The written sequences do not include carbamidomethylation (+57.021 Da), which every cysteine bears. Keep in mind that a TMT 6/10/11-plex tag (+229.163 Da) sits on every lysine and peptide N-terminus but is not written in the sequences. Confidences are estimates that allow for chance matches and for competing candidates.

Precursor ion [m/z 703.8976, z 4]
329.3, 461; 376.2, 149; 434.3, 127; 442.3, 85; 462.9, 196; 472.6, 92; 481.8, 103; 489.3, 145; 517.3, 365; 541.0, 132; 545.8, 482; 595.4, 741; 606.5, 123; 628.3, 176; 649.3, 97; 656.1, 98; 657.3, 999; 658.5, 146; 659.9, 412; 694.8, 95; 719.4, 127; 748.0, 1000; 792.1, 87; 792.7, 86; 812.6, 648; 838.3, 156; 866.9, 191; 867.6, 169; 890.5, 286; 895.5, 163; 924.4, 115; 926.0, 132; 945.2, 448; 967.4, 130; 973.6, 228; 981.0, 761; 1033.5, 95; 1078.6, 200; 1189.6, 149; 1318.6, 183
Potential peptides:
  IVSW[+31.9898]SQAGVEPSVMGVGPIPAIK: 85%
Modifications: dioxidation on W4
Calculated monoisotopic mass: 2811.5610 Da
Precursor error: +0.1 ppm
Intensity explained: 90%
Bonds covered: 15 of 22
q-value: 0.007
Neutral mass: 2811.561 Da
Annotation:
748.0  y13^2+
657.3  y4
981.0  y18-H2O^2+
595.4  b9^2+
812.6  y14^2+
545.8  b8^2+
329.3  y4^2+
945.2  b16^2+
659.9  b10^2+
517.3  b7^2+
890.5  y16^2+
973.6  b17^2+
1078.6  b19^2+
462.9  y7^2+
866.9  b14^2+
1318.6  b10
867.6  y6
895.5  b15^2+
1189.6  b9
376.2  y1
658.5  y4 M+1
489.3  y2
926.0  y17^2+
541.0  y9^2+
719.4  a4
434.3  y6^2+
606.5  y10^2+
481.8  b6^2+
656.1  y11^2+
1033.5  b7 or y19^2+
442.3  b2

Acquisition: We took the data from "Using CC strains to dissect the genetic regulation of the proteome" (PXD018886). Material from Mus musculus was analysed. Sample details: material: liver; strain: Collaborative Cross inbred strains (mixed); mixed: 10 Collaborative Cross mice of both sexes plus pooled reference channel. Peptides were generated by digestion with trypsin. Fragmentation: CID; instrument: Orbitrap Fusion Lumos. Fragment m/z values are accurate only to about 0.5.